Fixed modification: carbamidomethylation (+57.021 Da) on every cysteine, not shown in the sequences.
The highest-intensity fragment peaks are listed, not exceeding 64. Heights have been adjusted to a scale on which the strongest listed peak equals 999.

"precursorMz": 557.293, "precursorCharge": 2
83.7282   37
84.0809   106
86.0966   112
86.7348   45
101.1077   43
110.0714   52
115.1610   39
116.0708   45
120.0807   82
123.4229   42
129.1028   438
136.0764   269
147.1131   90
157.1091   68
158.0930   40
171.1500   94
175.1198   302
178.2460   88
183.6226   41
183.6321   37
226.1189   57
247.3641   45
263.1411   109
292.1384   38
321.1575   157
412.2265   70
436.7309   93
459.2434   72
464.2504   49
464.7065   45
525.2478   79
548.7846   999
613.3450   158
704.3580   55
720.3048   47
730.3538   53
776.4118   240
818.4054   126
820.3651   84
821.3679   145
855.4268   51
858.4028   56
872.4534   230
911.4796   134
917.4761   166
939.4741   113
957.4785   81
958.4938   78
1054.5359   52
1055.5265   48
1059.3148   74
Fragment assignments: 548.7846 prec-NH3^2+ | 175.1198 y1 | 136.0764 imm Y | 776.4118 b7 | 613.3450 b6 | 321.1575 y2-NH3 | 911.4796 a8 | 939.4741 b8 | 263.1411 b5-NH3^2+ | 957.4785 y8 | 157.1091 y1-H2O | 858.4028 y7 | 730.3538 y6 | 158.0930 y1-NH3
Proposed peptide: RVQASAYYR
Reliability: 99%
Alternatives: none found
Chemical formula: C49H76N16O14
Calculated monoisotopic mass: 1112.5727 Da
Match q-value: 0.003
Precursor neutral mass: 1112.571 Da
Specificity: one end was not made by the enzyme
Order not fixed by the main ion series: A4-A6

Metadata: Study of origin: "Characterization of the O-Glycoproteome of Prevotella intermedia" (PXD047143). Species sampled: Prevotella intermedia ATCC 25611 = DSM 20706. Sample conditions: strain: ATCC 25611. Cleavage enzyme: trypsin. What were the spectra measured on? Orbitrap Fusion Lumos.